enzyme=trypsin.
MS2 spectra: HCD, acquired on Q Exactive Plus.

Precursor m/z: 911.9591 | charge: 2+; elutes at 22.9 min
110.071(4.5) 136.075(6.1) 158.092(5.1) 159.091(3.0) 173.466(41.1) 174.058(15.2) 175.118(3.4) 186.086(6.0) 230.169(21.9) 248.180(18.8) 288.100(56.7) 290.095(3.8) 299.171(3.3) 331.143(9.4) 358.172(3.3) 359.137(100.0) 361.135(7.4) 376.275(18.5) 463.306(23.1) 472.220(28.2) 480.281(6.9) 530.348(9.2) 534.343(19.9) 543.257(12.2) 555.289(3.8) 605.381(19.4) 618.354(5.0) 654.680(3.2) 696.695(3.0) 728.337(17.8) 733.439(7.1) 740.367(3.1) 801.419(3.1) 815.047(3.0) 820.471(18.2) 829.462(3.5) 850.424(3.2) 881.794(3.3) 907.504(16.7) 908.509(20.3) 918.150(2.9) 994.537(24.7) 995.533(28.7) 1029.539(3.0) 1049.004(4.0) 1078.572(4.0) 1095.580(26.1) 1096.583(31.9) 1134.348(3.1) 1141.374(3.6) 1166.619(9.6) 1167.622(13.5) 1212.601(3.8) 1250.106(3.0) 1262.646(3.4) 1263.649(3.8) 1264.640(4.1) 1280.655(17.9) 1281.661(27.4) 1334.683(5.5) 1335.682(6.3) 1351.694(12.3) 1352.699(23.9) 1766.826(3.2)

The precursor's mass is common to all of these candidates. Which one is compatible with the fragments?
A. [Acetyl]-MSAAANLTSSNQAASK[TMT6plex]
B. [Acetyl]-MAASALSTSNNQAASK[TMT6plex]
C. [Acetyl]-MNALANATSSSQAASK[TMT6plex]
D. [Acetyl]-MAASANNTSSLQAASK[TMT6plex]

[Acetyl]-MNALANATSSSQAASK[TMT6plex], candidate C. The b and y ion matches total 7 for A, 6 for B, 18 for C and 7 for D.

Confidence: very high
Identified fragments: 158.092 is int. NA-CO; 174.058 is b1; 186.086 is int. NA; 230.169 is whole tag; 288.100 is b2; 299.171 is int. NAL; 331.143 is a3; 358.172 is int. ANAT; 359.137 is b3; 376.275 is y1; 463.306 is y2; 472.220 is b4; 534.343 is y3; 543.257 is b5; 605.381 is y4; 728.337 is b7; 733.439 is y5; 820.471 is y6; 907.504 is y7; 994.537 is y8; 995.533 is y8 13C; 1095.580 is y9; 1096.583 is y9 13C; 1166.619 is y10; 1167.622 is y10 13C; 1262.646 is y11-H2O; 1263.649 is y11-H2O 13C; 1280.655 is y11; 1281.661 is y11 13C; 1351.694 is y12